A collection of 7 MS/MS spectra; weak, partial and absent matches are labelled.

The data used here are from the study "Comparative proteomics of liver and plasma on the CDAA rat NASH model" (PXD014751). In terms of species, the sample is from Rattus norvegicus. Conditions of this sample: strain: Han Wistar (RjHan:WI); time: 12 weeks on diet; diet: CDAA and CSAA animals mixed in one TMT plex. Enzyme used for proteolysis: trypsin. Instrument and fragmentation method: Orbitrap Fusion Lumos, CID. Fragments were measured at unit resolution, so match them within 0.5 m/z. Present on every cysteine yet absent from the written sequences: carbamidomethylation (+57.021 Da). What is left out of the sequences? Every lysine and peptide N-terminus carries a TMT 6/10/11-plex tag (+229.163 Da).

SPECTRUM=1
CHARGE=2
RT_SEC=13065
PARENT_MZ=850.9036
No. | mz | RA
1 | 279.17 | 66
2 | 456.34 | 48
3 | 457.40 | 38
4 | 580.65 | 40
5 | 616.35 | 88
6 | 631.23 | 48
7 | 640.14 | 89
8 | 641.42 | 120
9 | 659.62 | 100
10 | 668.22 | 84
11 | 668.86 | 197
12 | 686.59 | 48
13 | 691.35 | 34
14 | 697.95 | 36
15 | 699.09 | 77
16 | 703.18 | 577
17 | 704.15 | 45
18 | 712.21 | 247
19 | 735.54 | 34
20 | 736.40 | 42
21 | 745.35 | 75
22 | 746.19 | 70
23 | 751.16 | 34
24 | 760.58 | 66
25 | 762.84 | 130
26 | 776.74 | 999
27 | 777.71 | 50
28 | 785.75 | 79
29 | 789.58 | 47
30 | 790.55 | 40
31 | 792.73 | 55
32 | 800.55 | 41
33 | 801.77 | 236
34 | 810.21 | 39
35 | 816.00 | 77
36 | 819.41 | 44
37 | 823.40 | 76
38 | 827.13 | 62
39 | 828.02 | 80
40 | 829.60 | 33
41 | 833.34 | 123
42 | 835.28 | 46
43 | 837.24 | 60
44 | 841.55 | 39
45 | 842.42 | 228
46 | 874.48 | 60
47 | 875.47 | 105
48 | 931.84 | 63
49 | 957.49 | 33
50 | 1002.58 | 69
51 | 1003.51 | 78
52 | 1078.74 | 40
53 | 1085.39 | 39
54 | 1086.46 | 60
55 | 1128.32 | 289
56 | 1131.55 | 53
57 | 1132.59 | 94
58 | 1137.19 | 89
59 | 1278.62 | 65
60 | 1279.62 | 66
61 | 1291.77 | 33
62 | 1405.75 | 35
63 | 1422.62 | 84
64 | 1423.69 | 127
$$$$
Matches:
#1 SWIEEQEM[Oxidation]GSFL - 0.90
Modifications: oxidation on M8
Elemental formula: C73[13C]4H114N15[15N]O25S
Protein match: Cytosol aminopeptidase (Lap3, Q68FS4)
Protein positions: 238-249
Specificity: one end was not made by the enzyme
Interpreted peaks: 279.17: y2 +FL | 1085.39: y9 | 616.35: b3 +SWI | 745.35: b4 +E | 874.48: b5 +E | 1002.58: b6 +Q | 1131.55: b7 +E | 1278.62: b8 +M[Oxidation] | 1422.62: b10 +GS | 1405.75: b10-NH3 | 1279.62: b8 iso1

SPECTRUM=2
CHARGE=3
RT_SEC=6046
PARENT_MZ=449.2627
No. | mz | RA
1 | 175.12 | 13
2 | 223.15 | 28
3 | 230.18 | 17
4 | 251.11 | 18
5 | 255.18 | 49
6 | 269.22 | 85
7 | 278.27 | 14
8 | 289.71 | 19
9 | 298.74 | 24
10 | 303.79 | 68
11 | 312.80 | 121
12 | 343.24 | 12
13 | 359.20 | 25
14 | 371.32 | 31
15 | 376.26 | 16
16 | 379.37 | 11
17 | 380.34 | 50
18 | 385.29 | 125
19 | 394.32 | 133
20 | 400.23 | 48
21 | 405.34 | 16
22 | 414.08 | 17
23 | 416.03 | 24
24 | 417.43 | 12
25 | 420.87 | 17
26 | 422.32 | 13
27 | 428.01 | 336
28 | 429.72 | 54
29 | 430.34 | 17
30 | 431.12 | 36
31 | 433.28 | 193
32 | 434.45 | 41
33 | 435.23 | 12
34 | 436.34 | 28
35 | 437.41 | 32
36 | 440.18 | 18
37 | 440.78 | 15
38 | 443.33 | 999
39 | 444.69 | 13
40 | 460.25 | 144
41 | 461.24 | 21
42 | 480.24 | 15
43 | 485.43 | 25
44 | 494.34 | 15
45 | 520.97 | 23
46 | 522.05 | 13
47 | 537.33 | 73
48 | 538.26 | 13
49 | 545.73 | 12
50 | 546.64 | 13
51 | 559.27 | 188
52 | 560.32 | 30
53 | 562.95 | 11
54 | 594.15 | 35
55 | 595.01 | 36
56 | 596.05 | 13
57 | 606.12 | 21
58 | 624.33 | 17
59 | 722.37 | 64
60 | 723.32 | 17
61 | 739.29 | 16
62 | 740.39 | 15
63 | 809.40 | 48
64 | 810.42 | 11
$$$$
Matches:
#1 LGHSYVTAIR - 0.99
Modifications: only the fixed ones
Elemental formula: C58[13C]4H101N16[15N]O16
Specificity: one end was not made by the enzyme
Interpreted peaks: 359.20: y3 +AIR | 460.25: y4 +T | 559.27: y5 +V | 722.37: y6 +Y | 809.40: y7 +S | 400.23: b2 +LG | 537.33: b3 +H | 269.22: b3^2 | 312.80: b4^2 +S | 394.32: b5^2 +Y | 385.29: b5-H2O^2 | 443.33: precursor-H2O^3 | 461.24: y4 iso1 | 538.26: b3 iso1 | 560.32: y5 iso1 | 723.32: y6 iso1 | 810.42: y7 iso1

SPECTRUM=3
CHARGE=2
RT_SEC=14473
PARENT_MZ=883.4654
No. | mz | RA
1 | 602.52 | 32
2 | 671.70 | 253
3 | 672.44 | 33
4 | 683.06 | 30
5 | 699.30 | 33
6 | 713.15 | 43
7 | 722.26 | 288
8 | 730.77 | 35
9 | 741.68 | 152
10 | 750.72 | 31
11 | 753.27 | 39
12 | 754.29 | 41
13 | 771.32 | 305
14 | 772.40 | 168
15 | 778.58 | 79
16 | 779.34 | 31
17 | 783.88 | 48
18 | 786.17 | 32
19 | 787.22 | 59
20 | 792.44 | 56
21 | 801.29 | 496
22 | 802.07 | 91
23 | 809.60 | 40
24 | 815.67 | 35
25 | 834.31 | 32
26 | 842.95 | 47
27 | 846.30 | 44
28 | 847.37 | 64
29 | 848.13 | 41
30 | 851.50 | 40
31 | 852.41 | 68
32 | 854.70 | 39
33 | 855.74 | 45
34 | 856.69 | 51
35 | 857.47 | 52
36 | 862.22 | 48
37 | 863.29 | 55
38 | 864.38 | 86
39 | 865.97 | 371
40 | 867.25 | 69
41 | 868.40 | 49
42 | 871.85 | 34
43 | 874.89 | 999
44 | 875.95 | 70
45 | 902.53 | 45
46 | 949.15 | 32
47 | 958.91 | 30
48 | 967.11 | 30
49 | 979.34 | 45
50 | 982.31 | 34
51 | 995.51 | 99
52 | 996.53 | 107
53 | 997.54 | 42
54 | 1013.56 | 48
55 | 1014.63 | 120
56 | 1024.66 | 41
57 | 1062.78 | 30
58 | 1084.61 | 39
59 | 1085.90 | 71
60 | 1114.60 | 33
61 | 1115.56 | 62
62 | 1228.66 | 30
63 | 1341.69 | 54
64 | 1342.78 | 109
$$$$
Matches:
#1 GWQAVIETNLTGTF - 0.65
#2 other - 0.35
Interpreted peaks: 995.51: y9 | 672.44: b4 | 771.32: b5 +V | 1013.56: b7 +IE | 1114.60: b8 +T | 1228.66: b9 +N | 1341.69: b10 +L | 864.38: y8-H2O | 754.29: b5-NH3 | 996.53: b7-NH3 | 874.89: precursor-H2O^2 | 772.40: b5 iso1 | 997.54: b7-NH3 iso1

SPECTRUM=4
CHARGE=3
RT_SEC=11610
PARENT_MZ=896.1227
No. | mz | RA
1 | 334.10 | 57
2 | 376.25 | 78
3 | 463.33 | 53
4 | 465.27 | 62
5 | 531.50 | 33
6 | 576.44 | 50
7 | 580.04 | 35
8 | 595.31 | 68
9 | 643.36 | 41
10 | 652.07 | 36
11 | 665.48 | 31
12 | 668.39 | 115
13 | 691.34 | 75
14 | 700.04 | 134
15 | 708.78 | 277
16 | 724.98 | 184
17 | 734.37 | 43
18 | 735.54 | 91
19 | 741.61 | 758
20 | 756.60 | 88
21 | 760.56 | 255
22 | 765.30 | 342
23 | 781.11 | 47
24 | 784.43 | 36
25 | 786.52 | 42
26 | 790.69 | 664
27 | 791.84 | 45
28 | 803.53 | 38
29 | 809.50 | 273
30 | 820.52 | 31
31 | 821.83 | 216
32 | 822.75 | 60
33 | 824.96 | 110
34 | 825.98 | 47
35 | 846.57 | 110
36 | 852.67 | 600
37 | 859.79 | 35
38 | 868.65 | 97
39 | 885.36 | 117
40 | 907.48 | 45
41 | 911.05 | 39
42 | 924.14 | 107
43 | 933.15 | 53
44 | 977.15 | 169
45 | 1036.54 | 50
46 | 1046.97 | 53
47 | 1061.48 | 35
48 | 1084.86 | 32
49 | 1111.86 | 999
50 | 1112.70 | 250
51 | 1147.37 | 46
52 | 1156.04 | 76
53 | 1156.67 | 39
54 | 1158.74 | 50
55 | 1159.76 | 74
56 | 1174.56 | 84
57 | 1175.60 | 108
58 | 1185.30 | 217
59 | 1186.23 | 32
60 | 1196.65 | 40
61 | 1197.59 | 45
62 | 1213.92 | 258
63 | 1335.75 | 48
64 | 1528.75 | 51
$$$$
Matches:
#1 TGLEQGNDAGYLAESEKFGEL - 0.90
Modifications: only the fixed ones
Elemental formula: C112[13C]8H186N26[15N]2O41
Protein match: Trifunctional enzyme subunit alpha, mitochondrial (Hadha, Q64428)
Protein positions: 310-330
Specificity: one end was not made by the enzyme
Interpreted peaks: 465.27: y4 | 786.52: y12^2 | 821.83: y13^2 +A | 1335.75: b11 | 668.39: b11^2 | 724.98: b12^2 +L | 760.56: b13^2 +A | 824.96: b14^2 +E | 868.65: b15^2 +S | 933.15: b16^2 +E | 1111.86: b17^2 +K | 1185.30: b18^2 +F | 1213.92: b19^2 +G | 924.14: b16-H2O^2

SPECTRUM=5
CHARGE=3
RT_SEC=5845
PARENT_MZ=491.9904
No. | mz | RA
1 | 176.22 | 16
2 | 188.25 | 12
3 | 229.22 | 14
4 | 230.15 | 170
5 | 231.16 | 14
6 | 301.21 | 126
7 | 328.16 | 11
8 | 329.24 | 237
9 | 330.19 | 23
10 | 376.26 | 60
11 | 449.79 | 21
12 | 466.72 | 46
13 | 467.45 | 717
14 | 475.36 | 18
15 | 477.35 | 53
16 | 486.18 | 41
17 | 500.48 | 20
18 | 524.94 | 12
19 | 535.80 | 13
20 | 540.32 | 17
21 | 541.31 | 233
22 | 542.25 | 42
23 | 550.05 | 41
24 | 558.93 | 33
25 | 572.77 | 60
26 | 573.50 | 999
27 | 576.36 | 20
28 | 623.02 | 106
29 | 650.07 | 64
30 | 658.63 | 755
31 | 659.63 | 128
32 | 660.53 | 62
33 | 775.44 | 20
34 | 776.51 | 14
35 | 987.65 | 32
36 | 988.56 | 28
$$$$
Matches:
#1 VPDKTVK - 0.99
Modifications: only the fixed ones
Elemental formula: C59[13C]12H123N12[15N]3O17
Specificity: one end was not made by the enzyme
Interpreted peaks: 376.26: y1 +K | 467.45: y4^2 +KTV | 573.50: y6^2 +PD | 329.24: b1 +V | 541.31: b3 +PD | 449.79: b4^2 +K | 550.05: b6^2 +TV | 301.21: a1 | 486.18: precursor-H2O^3 | 542.25: b3 iso1

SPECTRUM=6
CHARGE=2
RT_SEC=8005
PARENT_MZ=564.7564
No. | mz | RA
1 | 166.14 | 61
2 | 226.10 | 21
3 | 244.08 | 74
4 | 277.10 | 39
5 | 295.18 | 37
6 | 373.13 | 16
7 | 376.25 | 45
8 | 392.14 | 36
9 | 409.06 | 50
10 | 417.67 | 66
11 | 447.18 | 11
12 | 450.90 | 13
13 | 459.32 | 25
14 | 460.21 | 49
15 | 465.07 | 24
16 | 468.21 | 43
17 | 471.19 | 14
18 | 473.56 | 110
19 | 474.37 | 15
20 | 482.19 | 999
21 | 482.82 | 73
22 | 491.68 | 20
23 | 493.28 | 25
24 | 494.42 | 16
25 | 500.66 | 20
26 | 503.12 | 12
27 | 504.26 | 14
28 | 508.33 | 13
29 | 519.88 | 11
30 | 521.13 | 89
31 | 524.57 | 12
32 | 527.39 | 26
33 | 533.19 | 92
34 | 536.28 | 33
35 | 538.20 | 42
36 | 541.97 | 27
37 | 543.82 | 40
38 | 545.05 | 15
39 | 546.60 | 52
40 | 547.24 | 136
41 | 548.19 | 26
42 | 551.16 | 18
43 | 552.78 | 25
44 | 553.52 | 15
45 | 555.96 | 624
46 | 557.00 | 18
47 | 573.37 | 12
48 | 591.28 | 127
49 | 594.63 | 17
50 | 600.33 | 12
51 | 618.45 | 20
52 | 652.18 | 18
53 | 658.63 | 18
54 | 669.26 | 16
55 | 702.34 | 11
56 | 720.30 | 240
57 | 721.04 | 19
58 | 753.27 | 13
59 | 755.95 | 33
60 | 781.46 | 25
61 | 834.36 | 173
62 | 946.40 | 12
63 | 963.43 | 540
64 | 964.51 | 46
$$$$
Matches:
#1 TEMENEF - 0.99
Modifications: only the fixed ones
Elemental formula: C45[13C]4H74N9[15N]O18S
Protein match: Keratin, type II cytoskeletal 8 (Krt8, Q10758)
Protein positions: 187-193
Specificity: one end was not made by the enzyme
Interpreted peaks: 166.14: y1 +F | 295.18: y2 +E | 409.06: y3 +N | 538.20: y4 +E | 460.21: b2 +TE | 591.28: b3 +M | 720.30: b4 +E | 834.36: b5 +N | 963.43: b6 +E | 277.10: y2-H2O | 392.14: y3-NH3 | 521.13: y4-NH3 | 555.96: precursor-H2O^2 | 964.51: b6 iso1

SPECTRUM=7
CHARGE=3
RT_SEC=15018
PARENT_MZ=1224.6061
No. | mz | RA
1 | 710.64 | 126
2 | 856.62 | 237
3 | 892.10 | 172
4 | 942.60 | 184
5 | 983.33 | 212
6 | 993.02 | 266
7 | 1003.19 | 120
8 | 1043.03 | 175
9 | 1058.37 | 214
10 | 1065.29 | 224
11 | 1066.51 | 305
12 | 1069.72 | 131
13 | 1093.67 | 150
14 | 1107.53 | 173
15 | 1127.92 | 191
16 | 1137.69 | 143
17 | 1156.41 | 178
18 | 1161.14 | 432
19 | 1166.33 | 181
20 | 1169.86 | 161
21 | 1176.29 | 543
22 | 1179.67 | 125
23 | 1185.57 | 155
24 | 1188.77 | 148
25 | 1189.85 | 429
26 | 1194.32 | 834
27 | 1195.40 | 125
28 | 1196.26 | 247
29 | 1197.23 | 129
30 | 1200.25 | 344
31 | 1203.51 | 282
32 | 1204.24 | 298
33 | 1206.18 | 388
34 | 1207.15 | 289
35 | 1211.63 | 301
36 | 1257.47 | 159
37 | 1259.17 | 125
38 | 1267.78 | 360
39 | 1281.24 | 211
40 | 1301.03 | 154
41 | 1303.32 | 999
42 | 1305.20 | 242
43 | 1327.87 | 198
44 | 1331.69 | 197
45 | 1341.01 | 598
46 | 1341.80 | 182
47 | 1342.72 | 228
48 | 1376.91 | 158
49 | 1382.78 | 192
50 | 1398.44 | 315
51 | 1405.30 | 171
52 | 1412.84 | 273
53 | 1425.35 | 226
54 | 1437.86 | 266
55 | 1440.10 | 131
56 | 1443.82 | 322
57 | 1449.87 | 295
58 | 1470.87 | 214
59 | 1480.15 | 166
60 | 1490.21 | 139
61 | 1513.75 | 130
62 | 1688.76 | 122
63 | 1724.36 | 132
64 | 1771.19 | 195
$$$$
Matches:
#1 HNPQSEFTLESLVATVTDMFGAGTETTSTTLR with an M+1 precursor - 0.90
Modifications: only the fixed ones
Elemental formula: C155[13C]4H253N40[15N]O56S
Protein match: Cytochrome P450 2C11 (Cyp2c11, P08683)
Protein positions: 276-307
Interpreted peaks: 1066.51: y10 | 1137.69: y11 +A | 1688.76: y16 | 1440.10: y27^2 | 1412.84: b10 | 856.62: b13^2 +SLV | 892.10: b14^2 +A | 942.60: b15^2 +T | 1043.03: b17^2 +VT | 1267.78: b21^2 | 1303.32: b22^2 +A | 1331.69: b23^2 +G | 1437.86: b25-H2O^2 | 1194.32: y12 or y23^2